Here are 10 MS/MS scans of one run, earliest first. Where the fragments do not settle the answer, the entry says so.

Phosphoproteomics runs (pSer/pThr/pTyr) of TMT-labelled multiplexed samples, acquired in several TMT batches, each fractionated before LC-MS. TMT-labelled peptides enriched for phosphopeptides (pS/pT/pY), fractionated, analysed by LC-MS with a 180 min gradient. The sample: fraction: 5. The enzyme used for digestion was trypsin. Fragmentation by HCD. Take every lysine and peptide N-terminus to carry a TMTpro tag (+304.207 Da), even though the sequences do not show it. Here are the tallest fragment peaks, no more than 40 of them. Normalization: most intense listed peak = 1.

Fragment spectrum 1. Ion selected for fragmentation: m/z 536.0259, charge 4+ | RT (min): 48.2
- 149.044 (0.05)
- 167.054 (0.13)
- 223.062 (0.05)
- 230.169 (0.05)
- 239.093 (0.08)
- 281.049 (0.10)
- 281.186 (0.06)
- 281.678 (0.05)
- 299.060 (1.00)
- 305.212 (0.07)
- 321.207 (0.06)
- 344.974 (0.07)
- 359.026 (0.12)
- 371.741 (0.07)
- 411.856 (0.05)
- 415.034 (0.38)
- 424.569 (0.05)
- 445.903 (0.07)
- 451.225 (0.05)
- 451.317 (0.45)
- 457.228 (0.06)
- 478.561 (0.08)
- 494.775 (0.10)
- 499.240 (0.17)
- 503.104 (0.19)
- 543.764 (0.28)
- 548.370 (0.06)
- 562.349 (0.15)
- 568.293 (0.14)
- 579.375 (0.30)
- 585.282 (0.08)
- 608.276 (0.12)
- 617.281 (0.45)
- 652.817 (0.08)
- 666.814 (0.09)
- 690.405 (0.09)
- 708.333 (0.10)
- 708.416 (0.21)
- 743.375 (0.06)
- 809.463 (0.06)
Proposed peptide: RNSTAT[Phospho]AM[Oxidation]VTEQK
Estimated confidence: low
Alternatives: RNST[Phospho]ATAM[Oxidation]VTEQK [very low]; RNS[Phospho]TATAM[Oxidation]VTEQK [very low]
The site of the modification is ambiguous.
Assigned peaks (best match):
- 149.044 (0.05) "?"
- 167.054 (0.13) "?"
- 223.062 (0.05) "?"
- 230.169 (0.05) "?"
- 239.093 (0.08) "?"
- 281.049 (0.10) "?"
- 281.186 (0.06) "?"
- 281.678 (0.05) "y2-NH3++"
- 299.060 (1.00) "?"
- 305.212 (0.07) "intact tag"
- 321.207 (0.06) "?"
- 344.974 (0.07) "?"
- 359.026 (0.12) "?"
- 371.741 (0.07) "?"
- 411.856 (0.05) "?"
- 415.034 (0.38) "?"
- 424.569 (0.05) "?"
- 445.903 (0.07) "?"
- 451.225 (0.05) "?"
- 451.317 (0.45) "y1+"
- 457.228 (0.06) "?"
- 478.561 (0.08) "?"
- 494.775 (0.10) "b7-H3PO4++"
- 499.240 (0.17) "b6-H2O++"
- 503.104 (0.19) "?"
- 543.764 (0.28) "b7++"
- 548.370 (0.06) "?"
- 562.349 (0.15) "y2-NH3+"
- 568.293 (0.14) "b8-H3PO4++"
- 579.375 (0.30) "y2+"
- 585.282 (0.08) "?"
- 608.276 (0.12) "b8-H2O++"
- 617.281 (0.45) "b8++"
- 652.817 (0.08) "?"
- 666.814 (0.09) "b9++"
- 690.405 (0.09) "y3-H2O+"
- 708.333 (0.10) "b10-H2O++"
- 708.416 (0.21) "y3+"
- 743.375 (0.06) "?"
- 809.463 (0.06) "y4+"

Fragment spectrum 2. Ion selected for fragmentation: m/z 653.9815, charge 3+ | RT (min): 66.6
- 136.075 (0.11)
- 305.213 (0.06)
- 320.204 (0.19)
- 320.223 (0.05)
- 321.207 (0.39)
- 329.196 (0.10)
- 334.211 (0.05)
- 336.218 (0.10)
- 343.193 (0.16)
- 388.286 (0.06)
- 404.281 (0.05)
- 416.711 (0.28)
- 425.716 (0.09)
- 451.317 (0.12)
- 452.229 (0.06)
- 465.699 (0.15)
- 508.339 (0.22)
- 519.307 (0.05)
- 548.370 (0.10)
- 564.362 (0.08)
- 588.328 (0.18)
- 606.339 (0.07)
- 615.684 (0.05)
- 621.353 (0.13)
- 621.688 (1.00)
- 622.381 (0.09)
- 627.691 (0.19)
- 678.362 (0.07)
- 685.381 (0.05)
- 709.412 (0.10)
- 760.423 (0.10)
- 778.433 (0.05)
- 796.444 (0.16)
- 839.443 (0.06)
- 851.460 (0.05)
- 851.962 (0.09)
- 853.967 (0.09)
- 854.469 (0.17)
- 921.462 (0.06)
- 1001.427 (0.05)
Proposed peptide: VDS[Phospho]PM[Oxidation]AYSSNGK
Estimated confidence: medium
Assigned peaks:
- 136.075 (0.11) "imm(Y)"
- 305.213 (0.06) "intact tag"
- 320.204 (0.19) "?"
- 320.223 (0.05) "?"
- 321.207 (0.39) "?"
- 329.196 (0.10) "?"
- 334.211 (0.05) "?"
- 336.218 (0.10) "?"
- 343.193 (0.16) "?"
- 388.286 (0.06) "?"
- 404.281 (0.05) "b1+"
- 416.711 (0.28) "?"
- 425.716 (0.09) "?"
- 451.317 (0.12) "y1+"
- 452.229 (0.06) "?"
- 465.699 (0.15) "?"
- 508.339 (0.22) "y2+"
- 519.307 (0.05) "b2+"
- 548.370 (0.10) "?"
- 564.362 (0.08) "?"
- 588.328 (0.18) "b3-H3PO4+"
- 606.339 (0.07) "?"
- 615.684 (0.05) "?"
- 621.353 (0.13) "?"
- 621.688 (1.00) "?"
- 622.381 (0.09) "y3+"
- 627.691 (0.19) "?"
- 678.362 (0.07) "?"
- 685.381 (0.05) "b4-H3PO4+"
- 709.412 (0.10) "y4+"
- 760.423 (0.10) "?"
- 778.433 (0.05) "y5-H2O+"
- 796.444 (0.16) "y5+"
- 839.443 (0.06) "?"
- 851.460 (0.05) "?"
- 851.962 (0.09) "?"
- 853.967 (0.09) "?"
- 854.469 (0.17) "?"
- 921.462 (0.06) "?"
- 1001.427 (0.05) "b6+"

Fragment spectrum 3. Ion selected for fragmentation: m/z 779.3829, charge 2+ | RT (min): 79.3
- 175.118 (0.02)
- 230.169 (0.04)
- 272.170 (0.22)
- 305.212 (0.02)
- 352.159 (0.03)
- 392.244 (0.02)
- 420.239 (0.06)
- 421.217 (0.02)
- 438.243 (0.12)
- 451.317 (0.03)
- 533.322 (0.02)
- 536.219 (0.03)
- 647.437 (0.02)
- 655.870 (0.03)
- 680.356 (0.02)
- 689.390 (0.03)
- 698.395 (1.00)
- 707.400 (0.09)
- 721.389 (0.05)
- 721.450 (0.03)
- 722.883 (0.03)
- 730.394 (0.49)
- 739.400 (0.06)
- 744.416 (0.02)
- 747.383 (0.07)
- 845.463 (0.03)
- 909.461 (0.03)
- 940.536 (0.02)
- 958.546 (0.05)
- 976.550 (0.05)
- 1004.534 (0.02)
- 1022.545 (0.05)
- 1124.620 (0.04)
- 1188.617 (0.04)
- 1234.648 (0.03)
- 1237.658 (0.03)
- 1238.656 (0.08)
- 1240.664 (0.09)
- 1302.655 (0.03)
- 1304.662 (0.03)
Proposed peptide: DLM[Oxidation]QTLPS[Phospho]PR
Estimated confidence: high
Assigned peaks:
- 175.118 (0.02) "y1+"
- 230.169 (0.04) "?"
- 272.170 (0.22) "y2+"
- 305.212 (0.02) "intact tag"
- 352.159 (0.03) "?"
- 392.244 (0.02) "a1+"
- 420.239 (0.06) "b1+"
- 421.217 (0.02) "?"
- 438.243 (0.12) "y4-H3PO4+"
- 451.317 (0.03) "?"
- 533.322 (0.02) "b2+"
- 536.219 (0.03) "y4+"
- 647.437 (0.02) "?"
- 655.870 (0.03) "?"
- 680.356 (0.02) "b3+"
- 689.390 (0.03) "?"
- 698.395 (1.00) "?"
- 707.400 (0.09) "?"
- 721.389 (0.05) "?"
- 721.450 (0.03) "?"
- 722.883 (0.03) "?"
- 730.394 (0.49) "p-H3PO4++"
- 739.400 (0.06) "?"
- 744.416 (0.02) "b4-CH4SO+"
- 747.383 (0.07) "p-CH4SO++"
- 845.463 (0.03) "b5-CH4SO+"
- 909.461 (0.03) "b5+"
- 940.536 (0.02) "?"
- 958.546 (0.05) "b6-CH4SO+"
- 976.550 (0.05) "?"
- 1004.534 (0.02) "b6-H2O+"
- 1022.545 (0.05) "b6+"
- 1124.620 (0.04) "?"
- 1188.617 (0.04) "b8-H3PO4+"
- 1234.648 (0.03) "?"
- 1237.658 (0.03) "?"
- 1238.656 (0.08) "?"
- 1240.664 (0.09) "?"
- 1302.655 (0.03) "?"
- 1304.662 (0.03) "?"

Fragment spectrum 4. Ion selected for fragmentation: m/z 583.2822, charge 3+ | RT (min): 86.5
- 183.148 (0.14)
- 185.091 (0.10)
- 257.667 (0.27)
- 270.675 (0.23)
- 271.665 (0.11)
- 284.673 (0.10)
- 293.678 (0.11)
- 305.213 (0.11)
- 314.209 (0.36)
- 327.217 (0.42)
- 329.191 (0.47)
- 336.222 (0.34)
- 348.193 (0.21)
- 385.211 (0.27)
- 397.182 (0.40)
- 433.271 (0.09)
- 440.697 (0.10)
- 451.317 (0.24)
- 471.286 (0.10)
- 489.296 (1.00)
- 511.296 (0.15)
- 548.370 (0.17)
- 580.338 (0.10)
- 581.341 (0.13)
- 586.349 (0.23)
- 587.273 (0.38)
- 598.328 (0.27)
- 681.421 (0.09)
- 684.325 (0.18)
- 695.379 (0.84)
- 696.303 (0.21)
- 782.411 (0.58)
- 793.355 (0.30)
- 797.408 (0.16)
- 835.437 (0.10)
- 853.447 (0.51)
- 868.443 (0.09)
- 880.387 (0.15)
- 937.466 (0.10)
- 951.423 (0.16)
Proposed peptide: TT[Phospho]PLASPSLS[Phospho]PGR
Estimated confidence: fairly high
Alternatives: T[Phospho]TPLASPSLS[Phospho]PGR [very low]
The site of the modification is ambiguous.
Assigned peaks (best match):
- 183.148 (0.14) "?"
- 185.091 (0.10) "internal-SP"
- 257.667 (0.27) "?"
- 270.675 (0.23) "?"
- 271.665 (0.11) "?"
- 284.673 (0.10) "?"
- 293.678 (0.11) "?"
- 305.213 (0.11) "intact tag"
- 314.209 (0.36) "?"
- 327.217 (0.42) "?"
- 329.191 (0.47) "y3+"
- 336.222 (0.34) "?"
- 348.193 (0.21) "y7-H3PO4++"
- 385.211 (0.27) "?"
- 397.182 (0.40) "y7++"
- 433.271 (0.09) "?"
- 440.697 (0.10) "y8++"
- 451.317 (0.24) "?"
- 471.286 (0.10) "?"
- 489.296 (1.00) "b2-H3PO4+"
- 511.296 (0.15) "y5-H3PO4+"
- 548.370 (0.17) "?"
- 580.338 (0.10) "?"
- 581.341 (0.13) "?"
- 586.349 (0.23) "b3-H3PO4+"
- 587.273 (0.38) "b2+"
- 598.328 (0.27) "y6-H3PO4+"
- 681.421 (0.09) "?"
- 684.325 (0.18) "b3+"
- 695.379 (0.84) "y7-H3PO4+"
- 696.303 (0.21) "y6+"
- 782.411 (0.58) "y8-H3PO4+"
- 793.355 (0.30) "y7+"
- 797.408 (0.16) "b4+"
- 835.437 (0.10) "?"
- 853.447 (0.51) "y9-H3PO4+"
- 868.443 (0.09) "b5+"
- 880.387 (0.15) "y8+"
- 937.466 (0.10) "b6-H2O+"
- 951.423 (0.16) "y9+"

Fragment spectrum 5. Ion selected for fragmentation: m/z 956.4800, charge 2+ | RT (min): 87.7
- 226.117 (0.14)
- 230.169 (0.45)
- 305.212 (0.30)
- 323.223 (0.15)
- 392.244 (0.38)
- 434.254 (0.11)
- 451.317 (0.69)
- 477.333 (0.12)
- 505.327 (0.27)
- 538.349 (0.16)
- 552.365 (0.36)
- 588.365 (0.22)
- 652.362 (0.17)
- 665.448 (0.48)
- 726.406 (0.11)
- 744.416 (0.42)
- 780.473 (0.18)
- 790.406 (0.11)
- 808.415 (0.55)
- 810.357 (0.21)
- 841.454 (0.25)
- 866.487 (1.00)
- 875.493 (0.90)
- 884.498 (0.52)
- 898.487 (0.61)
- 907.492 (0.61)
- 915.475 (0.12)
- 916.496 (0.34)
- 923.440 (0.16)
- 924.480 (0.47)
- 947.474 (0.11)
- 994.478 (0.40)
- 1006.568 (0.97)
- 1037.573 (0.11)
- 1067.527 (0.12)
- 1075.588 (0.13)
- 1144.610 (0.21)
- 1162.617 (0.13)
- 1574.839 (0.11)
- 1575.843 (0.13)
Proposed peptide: SLM[Oxidation]SS[Phospho]PEDLTK
Estimated confidence: fairly high
Alternatives: SLM[Oxidation]S[Phospho]SPEDLTK [very low]
The site of the modification is ambiguous.
Assigned peaks (best match):
- 226.117 (0.14) "?"
- 230.169 (0.45) "?"
- 305.212 (0.30) "intact tag"
- 323.223 (0.15) "?"
- 392.244 (0.38) "b1+"
- 434.254 (0.11) "?"
- 451.317 (0.69) "y1+"
- 477.333 (0.12) "a2+"
- 505.327 (0.27) "b2+"
- 538.349 (0.16) "?"
- 552.365 (0.36) "y2+"
- 588.365 (0.22) "b3-CH4SO+"
- 652.362 (0.17) "b3+"
- 665.448 (0.48) "y3+"
- 726.406 (0.11) "?"
- 744.416 (0.42) "?"
- 780.473 (0.18) "y4+"
- 790.406 (0.11) "?"
- 808.415 (0.55) "b5-H3PO4+"
- 810.357 (0.21) "?"
- 841.454 (0.25) "?"
- 866.487 (1.00) "?"
- 875.493 (0.90) "?"
- 884.498 (0.52) "?"
- 898.487 (0.61) "?"
- 907.492 (0.61) "p-H3PO4++"
- 915.475 (0.12) "?"
- 916.496 (0.34) "?"
- 923.440 (0.16) "?"
- 924.480 (0.47) "p-CH4SO++"
- 947.474 (0.11) "p-H2O++"
- 994.478 (0.40) "?"
- 1006.568 (0.97) "y6+"
- 1037.573 (0.11) "?"
- 1067.527 (0.12) "?"
- 1075.588 (0.13) "y7-H3PO4+"
- 1144.610 (0.21) "?"
- 1162.617 (0.13) "y8-H3PO4+"
- 1574.839 (0.11) "?"
- 1575.843 (0.13) "?"

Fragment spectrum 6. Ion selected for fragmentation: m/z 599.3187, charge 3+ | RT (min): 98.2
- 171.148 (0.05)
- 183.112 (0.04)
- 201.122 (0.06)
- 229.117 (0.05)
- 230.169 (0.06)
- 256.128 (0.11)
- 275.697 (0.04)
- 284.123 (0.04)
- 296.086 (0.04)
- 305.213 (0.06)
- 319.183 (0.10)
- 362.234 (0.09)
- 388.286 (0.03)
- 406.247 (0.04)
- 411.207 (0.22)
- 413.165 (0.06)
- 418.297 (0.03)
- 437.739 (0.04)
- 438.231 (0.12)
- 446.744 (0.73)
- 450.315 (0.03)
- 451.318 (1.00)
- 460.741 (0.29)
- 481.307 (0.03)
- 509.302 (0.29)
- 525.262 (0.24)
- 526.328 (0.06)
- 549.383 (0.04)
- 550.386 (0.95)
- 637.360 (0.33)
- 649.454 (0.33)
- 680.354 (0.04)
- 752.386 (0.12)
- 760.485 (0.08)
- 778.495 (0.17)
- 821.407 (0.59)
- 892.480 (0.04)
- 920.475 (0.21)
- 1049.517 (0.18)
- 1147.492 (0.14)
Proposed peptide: GFQDS[Phospho]VEVVK
Estimated confidence: high
Assigned peaks:
- 171.148 (0.05) "?"
- 183.112 (0.04) "?"
- 201.122 (0.06) "internal-VE-CO"
- 229.117 (0.05) "internal-VE"
- 230.169 (0.06) "?"
- 256.128 (0.11) "?"
- 275.697 (0.04) "y2++"
- 284.123 (0.04) "?"
- 296.086 (0.04) "?"
- 305.213 (0.06) "intact tag"
- 319.183 (0.10) "?"
- 362.234 (0.09) "b1+"
- 388.286 (0.03) "?"
- 406.247 (0.04) "?"
- 411.207 (0.22) "?"
- 413.165 (0.06) "?"
- 418.297 (0.03) "?"
- 437.739 (0.04) "?"
- 438.231 (0.12) "?"
- 446.744 (0.73) "?"
- 450.315 (0.03) "?"
- 451.318 (1.00) "y1+"
- 460.741 (0.29) "?"
- 481.307 (0.03) "a2+"
- 509.302 (0.29) "b2+"
- 525.262 (0.24) "?"
- 526.328 (0.06) "?"
- 549.383 (0.04) "?"
- 550.386 (0.95) "y2+"
- 637.360 (0.33) "b3+"
- 649.454 (0.33) "y3+"
- 680.354 (0.04) "?"
- 752.386 (0.12) "b4+"
- 760.485 (0.08) "y4-H2O+"
- 778.495 (0.17) "y4+"
- 821.407 (0.59) "b5-H3PO4+"
- 892.480 (0.04) "?"
- 920.475 (0.21) "b6-H3PO4+"
- 1049.517 (0.18) "b7-H3PO4+"
- 1147.492 (0.14) "b7+"

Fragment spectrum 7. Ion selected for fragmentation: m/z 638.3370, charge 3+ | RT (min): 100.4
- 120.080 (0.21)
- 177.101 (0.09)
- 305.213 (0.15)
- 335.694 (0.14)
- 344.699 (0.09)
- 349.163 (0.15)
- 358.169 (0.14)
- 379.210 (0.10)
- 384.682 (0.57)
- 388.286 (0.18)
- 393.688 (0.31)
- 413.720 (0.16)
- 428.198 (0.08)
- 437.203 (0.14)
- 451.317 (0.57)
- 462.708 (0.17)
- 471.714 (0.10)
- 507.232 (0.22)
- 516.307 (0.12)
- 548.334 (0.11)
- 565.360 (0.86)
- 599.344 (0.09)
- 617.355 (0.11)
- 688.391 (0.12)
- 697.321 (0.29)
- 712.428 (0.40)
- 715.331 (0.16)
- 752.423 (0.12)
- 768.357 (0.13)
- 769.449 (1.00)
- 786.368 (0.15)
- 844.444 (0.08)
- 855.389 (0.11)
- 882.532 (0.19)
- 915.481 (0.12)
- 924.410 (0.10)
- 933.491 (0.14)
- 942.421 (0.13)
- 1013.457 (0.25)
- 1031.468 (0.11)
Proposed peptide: AS[Phospho]ATASSALGFNK
Estimated confidence: fairly high
Assigned peaks:
- 120.080 (0.21) "imm(F)"
- 177.101 (0.09) "?"
- 305.213 (0.15) "intact tag"
- 335.694 (0.14) "?"
- 344.699 (0.09) "?"
- 349.163 (0.15) "?"
- 358.169 (0.14) "?"
- 379.210 (0.10) "?"
- 384.682 (0.57) "?"
- 388.286 (0.18) "?"
- 393.688 (0.31) "?"
- 413.720 (0.16) "?"
- 428.198 (0.08) "?"
- 437.203 (0.14) "?"
- 451.317 (0.57) "y1+"
- 462.708 (0.17) "?"
- 471.714 (0.10) "?"
- 507.232 (0.22) "?"
- 516.307 (0.12) "b3-H3PO4+"
- 548.334 (0.11) "y2-NH3+"
- 565.360 (0.86) "y2+"
- 599.344 (0.09) "?"
- 617.355 (0.11) "b4-H3PO4+"
- 688.391 (0.12) "b5-H3PO4+"
- 697.321 (0.29) "b4-H2O+"
- 712.428 (0.40) "y3+"
- 715.331 (0.16) "b4+"
- 752.423 (0.12) "y4-NH3+"
- 768.357 (0.13) "b5-H2O+"
- 769.449 (1.00) "y4+"
- 786.368 (0.15) "b5+"
- 844.444 (0.08) "?"
- 855.389 (0.11) "b6-H2O+"
- 882.532 (0.19) "y5+"
- 915.481 (0.12) "?"
- 924.410 (0.10) "?"
- 933.491 (0.14) "b8-H3PO4+"
- 942.421 (0.13) "b7-H2O+"
- 1013.457 (0.25) "b8-H2O+"
- 1031.468 (0.11) "b8+"

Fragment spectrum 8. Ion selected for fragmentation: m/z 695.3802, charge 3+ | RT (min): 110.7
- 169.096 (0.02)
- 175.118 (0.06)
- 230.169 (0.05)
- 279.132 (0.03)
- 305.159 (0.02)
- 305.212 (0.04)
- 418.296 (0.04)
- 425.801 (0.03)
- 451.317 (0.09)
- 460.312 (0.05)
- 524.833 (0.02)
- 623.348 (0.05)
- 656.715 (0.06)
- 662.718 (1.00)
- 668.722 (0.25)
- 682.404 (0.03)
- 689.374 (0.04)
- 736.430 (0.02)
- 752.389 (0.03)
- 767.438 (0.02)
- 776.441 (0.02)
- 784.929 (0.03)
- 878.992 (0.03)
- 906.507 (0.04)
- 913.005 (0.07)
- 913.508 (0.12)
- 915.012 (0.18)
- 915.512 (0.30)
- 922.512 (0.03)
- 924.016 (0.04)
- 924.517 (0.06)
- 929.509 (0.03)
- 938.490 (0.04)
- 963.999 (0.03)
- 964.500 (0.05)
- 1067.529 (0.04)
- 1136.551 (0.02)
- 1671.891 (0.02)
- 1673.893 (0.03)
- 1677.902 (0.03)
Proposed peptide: LKS[Phospho]ESVETSLFR
Estimated confidence: high
Assigned peaks:
- 169.096 (0.02) "?"
- 175.118 (0.06) "y1+"
- 230.169 (0.05) "?"
- 279.132 (0.03) "?"
- 305.159 (0.02) "y2-NH3+"
- 305.212 (0.04) "intact tag"
- 418.296 (0.04) "b1+"
- 425.801 (0.03) "b2++"
- 451.317 (0.09) "?"
- 460.312 (0.05) "b3-H3PO4++"
- 524.833 (0.02) "b4-H3PO4++"
- 623.348 (0.05) "y5+"
- 656.715 (0.06) "?"
- 662.718 (1.00) "p-H3PO4+++"
- 668.722 (0.25) "?"
- 682.404 (0.03) "b7-H3PO4++"
- 689.374 (0.04) "p-H2O+++"
- 736.430 (0.02) "?"
- 752.389 (0.03) "y6+"
- 767.438 (0.02) "?"
- 776.441 (0.02) "b9-H3PO4++"
- 784.929 (0.03) "y11-H3PO4++"
- 878.992 (0.03) "?"
- 906.507 (0.04) "?"
- 913.005 (0.07) "?"
- 913.508 (0.12) "?"
- 915.012 (0.18) "?"
- 915.512 (0.30) "?"
- 922.512 (0.03) "?"
- 924.016 (0.04) "?"
- 924.517 (0.06) "?"
- 929.509 (0.03) "?"
- 938.490 (0.04) "y8+"
- 963.999 (0.03) "?"
- 964.500 (0.05) "?"
- 1067.529 (0.04) "y9+"
- 1136.551 (0.02) "y10-H3PO4+"
- 1671.891 (0.02) "?"
- 1673.893 (0.03) "?"
- 1677.902 (0.03) "?"

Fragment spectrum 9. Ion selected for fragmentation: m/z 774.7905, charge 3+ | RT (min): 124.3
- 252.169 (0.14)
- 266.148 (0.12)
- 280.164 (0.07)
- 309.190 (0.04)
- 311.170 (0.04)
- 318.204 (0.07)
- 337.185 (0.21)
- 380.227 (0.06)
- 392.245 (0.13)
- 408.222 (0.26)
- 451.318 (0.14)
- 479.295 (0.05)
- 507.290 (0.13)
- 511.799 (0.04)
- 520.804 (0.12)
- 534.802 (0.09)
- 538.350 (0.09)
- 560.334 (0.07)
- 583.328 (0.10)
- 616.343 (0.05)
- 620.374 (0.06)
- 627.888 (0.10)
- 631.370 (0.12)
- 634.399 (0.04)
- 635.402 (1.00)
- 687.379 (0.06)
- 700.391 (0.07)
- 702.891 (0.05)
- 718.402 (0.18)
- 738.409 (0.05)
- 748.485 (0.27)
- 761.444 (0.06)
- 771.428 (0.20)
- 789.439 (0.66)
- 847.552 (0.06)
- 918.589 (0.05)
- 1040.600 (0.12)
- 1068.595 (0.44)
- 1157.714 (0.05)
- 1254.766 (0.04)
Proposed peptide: SPAASAPS[Dehydrated]LPPAAAVLPSK
Estimated confidence: fairly high
Assigned peaks:
- 252.169 (0.14) "?"
- 266.148 (0.12) "internal-PPA"
- 280.164 (0.07) "internal-PS[Dehydrated]L"
- 309.190 (0.04) "?"
- 311.170 (0.04) "internal-PAAA"
- 318.204 (0.07) "y3++"
- 337.185 (0.21) "internal-PPAA"
- 380.227 (0.06) "?"
- 392.245 (0.13) "b1+"
- 408.222 (0.26) "internal-PPAAA"
- 451.318 (0.14) "y1+"
- 479.295 (0.05) "?"
- 507.290 (0.13) "internal-PPAAAV"
- 511.799 (0.04) "?"
- 520.804 (0.12) "?"
- 534.802 (0.09) "?"
- 538.350 (0.09) "y2+"
- 560.334 (0.07) "b3+"
- 583.328 (0.10) "?"
- 616.343 (0.05) "?"
- 620.374 (0.06) "?"
- 627.888 (0.10) "y10++"
- 631.370 (0.12) "b4+"
- 634.399 (0.04) "?"
- 635.402 (1.00) "y3+"
- 687.379 (0.06) "?"
- 700.391 (0.07) "b5-H2O+"
- 702.891 (0.05) "?"
- 718.402 (0.18) "b5+"
- 738.409 (0.05) "?"
- 748.485 (0.27) "y4+"
- 761.444 (0.06) "a6+"
- 771.428 (0.20) "b6-H2O+"
- 789.439 (0.66) "b6+"
- 847.552 (0.06) "y5+"
- 918.589 (0.05) "y6+"
- 1040.600 (0.12) "a9+"
- 1068.595 (0.44) "b9+"
- 1157.714 (0.05) "y9+"
- 1254.766 (0.04) "y10+"

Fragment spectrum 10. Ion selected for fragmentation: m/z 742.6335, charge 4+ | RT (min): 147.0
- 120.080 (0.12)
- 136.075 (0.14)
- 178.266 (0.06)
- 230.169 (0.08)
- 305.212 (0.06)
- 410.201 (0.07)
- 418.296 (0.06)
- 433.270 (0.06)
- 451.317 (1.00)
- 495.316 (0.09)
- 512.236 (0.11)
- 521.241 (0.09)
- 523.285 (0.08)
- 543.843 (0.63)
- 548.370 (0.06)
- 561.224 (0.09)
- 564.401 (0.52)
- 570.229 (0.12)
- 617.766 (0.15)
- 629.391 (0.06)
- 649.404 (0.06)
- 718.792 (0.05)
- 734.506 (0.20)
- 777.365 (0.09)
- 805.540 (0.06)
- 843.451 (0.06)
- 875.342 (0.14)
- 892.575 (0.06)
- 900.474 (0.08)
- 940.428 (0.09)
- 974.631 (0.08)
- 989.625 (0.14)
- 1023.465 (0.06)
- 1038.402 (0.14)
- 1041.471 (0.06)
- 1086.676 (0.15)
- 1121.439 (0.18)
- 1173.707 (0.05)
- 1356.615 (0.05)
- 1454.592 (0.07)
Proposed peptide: SDSS[Phospho]GGYTLSDVIQSPPSAGLLK
Estimated confidence: low
Alternatives: SDS[Phospho]SGGYTLSDVIQSPPSAGLLK [low]; S[Phospho]DSSGGYTLSDVIQSPPSAGLLK [very low]
The site of the modification is ambiguous.
Assigned peaks (best match):
- 120.080 (0.12) "?"
- 136.075 (0.14) "imm(Y)"
- 178.266 (0.06) "?"
- 230.169 (0.08) "?"
- 305.212 (0.06) "intact tag"
- 410.201 (0.07) "internal-QSPP"
- 418.296 (0.06) "?"
- 433.270 (0.06) "?"
- 451.317 (1.00) "y1+"
- 495.316 (0.09) "y7++"
- 512.236 (0.11) "?"
- 521.241 (0.09) "?"
- 523.285 (0.08) "internal-PPSAGL"
- 543.843 (0.63) "y8++"
- 548.370 (0.06) "?"
- 561.224 (0.09) "?"
- 564.401 (0.52) "y2+"
- 570.229 (0.12) "?"
- 617.766 (0.15) "?"
- 629.391 (0.06) "?"
- 649.404 (0.06) "?"
- 718.792 (0.05) "?"
- 734.506 (0.20) "y4+"
- 777.365 (0.09) "b6-H3PO4+"
- 805.540 (0.06) "y5+"
- 843.451 (0.06) "?"
- 875.342 (0.14) "b6+"
- 892.575 (0.06) "y6+"
- 900.474 (0.08) "?"
- 940.428 (0.09) "b7-H3PO4+"
- 974.631 (0.08) "?"
- 989.625 (0.14) "y7+"
- 1023.465 (0.06) "?"
- 1038.402 (0.14) "b7+"
- 1041.471 (0.06) "b8-H3PO4+"
- 1086.676 (0.15) "y8+"
- 1121.439 (0.18) "b8-H2O+"
- 1173.707 (0.05) "y9+"
- 1356.615 (0.05) "b11-H3PO4+"
- 1454.592 (0.07) "b11+"